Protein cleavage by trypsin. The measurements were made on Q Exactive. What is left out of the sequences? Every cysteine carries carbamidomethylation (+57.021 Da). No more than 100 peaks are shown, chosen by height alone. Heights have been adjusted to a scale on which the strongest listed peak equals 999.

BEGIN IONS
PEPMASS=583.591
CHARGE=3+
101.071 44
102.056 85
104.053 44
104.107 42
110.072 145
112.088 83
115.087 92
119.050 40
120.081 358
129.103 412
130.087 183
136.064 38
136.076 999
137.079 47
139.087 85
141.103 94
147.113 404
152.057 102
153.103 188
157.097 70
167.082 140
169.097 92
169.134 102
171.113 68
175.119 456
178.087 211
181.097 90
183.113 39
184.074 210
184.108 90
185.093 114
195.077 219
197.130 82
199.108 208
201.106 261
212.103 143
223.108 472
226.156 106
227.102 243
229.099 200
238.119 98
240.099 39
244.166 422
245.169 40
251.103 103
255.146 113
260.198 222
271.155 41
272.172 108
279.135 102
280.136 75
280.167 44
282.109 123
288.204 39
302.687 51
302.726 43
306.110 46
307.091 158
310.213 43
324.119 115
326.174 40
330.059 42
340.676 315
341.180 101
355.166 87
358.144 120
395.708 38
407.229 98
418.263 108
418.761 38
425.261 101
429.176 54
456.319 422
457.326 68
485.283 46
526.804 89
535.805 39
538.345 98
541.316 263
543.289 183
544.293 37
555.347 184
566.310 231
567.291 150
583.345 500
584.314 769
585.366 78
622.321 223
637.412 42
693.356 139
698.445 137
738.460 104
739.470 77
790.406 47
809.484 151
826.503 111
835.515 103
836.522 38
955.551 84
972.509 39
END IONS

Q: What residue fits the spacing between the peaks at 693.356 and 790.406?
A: Gap of 97.050 observed, consistent with residue mass 97.053 for proline (P).

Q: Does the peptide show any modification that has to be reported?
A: Yes. Present: phosphorylation on S8.

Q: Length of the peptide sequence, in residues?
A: It has 15 residues.

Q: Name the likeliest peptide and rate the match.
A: YSPMEALS(ph)PASQYPK, probability 0.99

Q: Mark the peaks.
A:
mz,ion
101.071,Imm-Q
102.056,Imm-E
104.053,Imm-M
129.103,y1-H2O
130.087,y1-NH3
136.076,Imm-Y
137.079,Imm-Y isotope
147.113,y1
223.108,a2
226.156,y2-H2O
244.166,y2
245.169,y2 isotope
251.103,b2
358.144,internal PME
395.708,y7^2+
407.229,y3
622.321,y5
693.356,y6
790.406,y7
972.509,y9-H3PO4

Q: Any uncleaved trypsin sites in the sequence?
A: Missed sites: 0.